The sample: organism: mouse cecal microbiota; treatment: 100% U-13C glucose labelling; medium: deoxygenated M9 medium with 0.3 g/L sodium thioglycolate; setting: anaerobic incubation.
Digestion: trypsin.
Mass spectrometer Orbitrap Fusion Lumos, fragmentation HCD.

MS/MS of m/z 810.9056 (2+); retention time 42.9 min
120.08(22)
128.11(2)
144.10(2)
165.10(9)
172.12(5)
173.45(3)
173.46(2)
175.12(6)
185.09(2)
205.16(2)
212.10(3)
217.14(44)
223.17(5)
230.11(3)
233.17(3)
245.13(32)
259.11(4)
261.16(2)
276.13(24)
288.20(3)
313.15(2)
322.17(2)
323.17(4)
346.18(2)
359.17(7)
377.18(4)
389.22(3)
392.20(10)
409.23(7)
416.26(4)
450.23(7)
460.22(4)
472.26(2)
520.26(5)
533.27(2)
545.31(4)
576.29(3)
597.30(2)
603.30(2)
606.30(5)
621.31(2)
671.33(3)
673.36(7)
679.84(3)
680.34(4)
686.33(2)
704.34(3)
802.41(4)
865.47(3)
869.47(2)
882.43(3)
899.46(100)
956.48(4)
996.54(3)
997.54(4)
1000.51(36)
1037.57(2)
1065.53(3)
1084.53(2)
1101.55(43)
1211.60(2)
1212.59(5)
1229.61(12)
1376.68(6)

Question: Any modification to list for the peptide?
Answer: The answer is no.

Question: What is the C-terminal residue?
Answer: Arginine, symbol R.

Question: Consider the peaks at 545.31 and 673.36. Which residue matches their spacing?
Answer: Difference 128.05, in line with glutamine (Q) (residue mass 128.06).

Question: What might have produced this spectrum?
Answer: MLFQTTPEQEQLR [firm]

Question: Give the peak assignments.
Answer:
175.12  y1
288.20  y2
416.26  y3
545.31  y4
673.36  y5
802.41  y6
899.46  y7
450.23  y7²⁺
1000.51  y8
1101.55  y9
1229.61  y10
1376.68  y11
245.13  b2
392.20  b3
520.26  b4
621.31  b5
882.43  y7-NH3
1084.53  y9-NH3
1211.60  y10-H2O
1212.59  y10-NH3
606.30  y10-H2O²⁺
679.84  y11-H2O²⁺
603.30  b5-H2O
704.34  b6-H2O
217.14  a2
212.10  internal QT-H2O
230.11  internal QT
233.17  internal LF-CO
261.16  internal LF
276.13  internal FQ
359.17  internal FQT-H2O
377.18  internal FQT
389.22  internal LFQ
120.08  immonium F
680.34  y11-H2O²⁺ iso1

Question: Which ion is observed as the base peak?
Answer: The annotation at m/z 899.46 is y7, which stands for the last 7 residues (PEQEQLR), charge 1+.

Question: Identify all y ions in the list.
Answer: y1, y2, y3, y4, y5, y6, y7, y8, y9, y10 and y11.